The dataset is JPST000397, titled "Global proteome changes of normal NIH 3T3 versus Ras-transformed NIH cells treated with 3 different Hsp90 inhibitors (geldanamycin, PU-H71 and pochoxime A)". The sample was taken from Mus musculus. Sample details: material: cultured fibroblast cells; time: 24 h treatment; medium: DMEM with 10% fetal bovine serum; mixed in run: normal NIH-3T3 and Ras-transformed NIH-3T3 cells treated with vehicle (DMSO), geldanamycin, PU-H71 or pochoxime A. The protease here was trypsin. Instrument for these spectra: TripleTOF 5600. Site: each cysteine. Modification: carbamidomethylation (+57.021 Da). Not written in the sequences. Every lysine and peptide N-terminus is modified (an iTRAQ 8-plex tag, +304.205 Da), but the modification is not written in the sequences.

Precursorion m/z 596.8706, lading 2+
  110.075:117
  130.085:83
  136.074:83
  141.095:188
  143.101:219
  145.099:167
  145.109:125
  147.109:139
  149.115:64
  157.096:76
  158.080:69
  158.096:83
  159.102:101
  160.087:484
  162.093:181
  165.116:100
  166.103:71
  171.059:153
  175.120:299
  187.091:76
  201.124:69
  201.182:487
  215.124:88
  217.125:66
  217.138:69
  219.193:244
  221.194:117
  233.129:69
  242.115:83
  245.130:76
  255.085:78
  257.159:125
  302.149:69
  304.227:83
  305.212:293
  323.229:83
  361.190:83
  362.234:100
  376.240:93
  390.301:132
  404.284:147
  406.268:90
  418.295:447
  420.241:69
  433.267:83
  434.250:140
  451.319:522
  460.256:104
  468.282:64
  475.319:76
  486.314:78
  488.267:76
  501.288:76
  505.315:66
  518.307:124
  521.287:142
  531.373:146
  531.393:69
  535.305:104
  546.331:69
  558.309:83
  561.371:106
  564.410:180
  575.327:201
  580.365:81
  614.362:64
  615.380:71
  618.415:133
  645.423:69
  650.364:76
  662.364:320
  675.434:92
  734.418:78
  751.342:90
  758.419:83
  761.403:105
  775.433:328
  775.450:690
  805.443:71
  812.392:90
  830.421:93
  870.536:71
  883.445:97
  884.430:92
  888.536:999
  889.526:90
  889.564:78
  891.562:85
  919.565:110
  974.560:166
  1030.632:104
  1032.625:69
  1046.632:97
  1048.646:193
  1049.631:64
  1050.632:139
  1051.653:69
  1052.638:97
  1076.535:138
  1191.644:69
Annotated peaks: y(1) +R 175.120, y(4) +PFV 518.307, y(5) +G 575.327, y(6) +S 662.364, y(7) +L 775.450, b(1) +I 418.295, b(2) +L 531.373, b(3) +S 618.415, b(4) +G 675.434, b(6) +PF 919.565, y(2)-NH3 257.159, y(4)-NH3 501.288, y(5)-NH3 558.309, y(7)-NH3 758.419, a(1) 390.301, a(6) 891.562, internal SGP 242.115, internal GPF 302.149, whole tag 305.212
Best candidate: ILSGPFVR
Estimated probability: 0.99
Formula: C49[13C]7H93N14[15N]O13; Calculated mass: 1191.7282 Da; Precursor mass error: -1.3 ppm; Matched intensity: 26%; Bond coverage: 6 of 7; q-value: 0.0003; Protein: Trifunctional purine biosynthetic protein adenosine-3 (Gart, Q64737); Residues: 898-905; Measured neutral mass: 1191.727 Da